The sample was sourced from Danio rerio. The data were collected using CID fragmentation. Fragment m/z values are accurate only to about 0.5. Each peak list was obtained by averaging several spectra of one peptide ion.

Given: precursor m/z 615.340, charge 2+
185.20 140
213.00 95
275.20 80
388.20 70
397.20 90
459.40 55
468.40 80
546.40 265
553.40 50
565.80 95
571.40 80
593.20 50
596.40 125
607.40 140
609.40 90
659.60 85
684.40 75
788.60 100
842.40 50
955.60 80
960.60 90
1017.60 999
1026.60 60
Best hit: VIGGDELSALAGK - very strong
Calculated mass: 1228.6663 Da | Matched intensity: 78% | Cleavages seen: 10 of 12
Peak assignments: {"a2": 185.20, "y3": 275.20, "y4": 388.20, "y5": 459.40, "y6": 546.40, "b6-H2O": 553.40, "y12++": 565.80, "b6": 571.40, "y7": 659.60, "b7": 684.40, "y8": 788.60, "b9": 842.40, "b10": 955.60, "y10": 960.60, "y11": 1017.60, "b11": 1026.60}